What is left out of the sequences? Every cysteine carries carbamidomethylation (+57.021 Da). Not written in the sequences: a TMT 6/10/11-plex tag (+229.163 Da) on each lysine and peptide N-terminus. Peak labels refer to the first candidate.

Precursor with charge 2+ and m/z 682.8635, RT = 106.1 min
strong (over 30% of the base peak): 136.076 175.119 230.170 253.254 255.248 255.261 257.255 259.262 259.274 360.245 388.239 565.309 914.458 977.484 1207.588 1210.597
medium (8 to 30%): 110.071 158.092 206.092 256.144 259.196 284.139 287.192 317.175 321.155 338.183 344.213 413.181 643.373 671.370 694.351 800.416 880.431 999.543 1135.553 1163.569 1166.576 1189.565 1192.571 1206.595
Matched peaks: 175.119 y1 +R, 338.183 y2 +Y, 565.309 y5 +GGL, 694.351 y6 +E, 880.431 y7 +W, 977.484 y8 +P, 287.192 b1 +G, 388.239 b2 +T, 671.370 b4 +PW, 800.416 b5 +E, 914.458 b7 +GG, 158.092 y1-17, 321.155 y2-17, 259.196 a1, 360.245 a2, 643.373 a4, 413.181 int PWE, 136.076 immonium Y, 230.170 cleaved tag
Likeliest peptide: GTPWEGGLYR
Confidence: firm
Elemental formula: C60[13C]4H94N15[15N]O17; Error: +2.7 ppm; Cleavages seen: 8 of 9; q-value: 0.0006; Neutral mass: 1363.712 Da; Stretches of unproven order: none

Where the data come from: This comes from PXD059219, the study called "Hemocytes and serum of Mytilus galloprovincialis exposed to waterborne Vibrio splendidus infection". The biological material was derived from Mytilus galloprovincialis. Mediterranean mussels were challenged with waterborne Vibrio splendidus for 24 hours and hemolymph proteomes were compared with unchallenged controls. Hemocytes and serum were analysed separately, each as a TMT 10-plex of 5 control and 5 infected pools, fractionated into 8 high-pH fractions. Conditions of this sample: run type: fraction series; material: hemocytes; tmt mix: 5 control and 5 Vibrio splendidus infected pools; fraction: high pH fraction 5. Proteins were proteolysed with trypsin. The peptides were measured on LTQ Orbitrap Elite.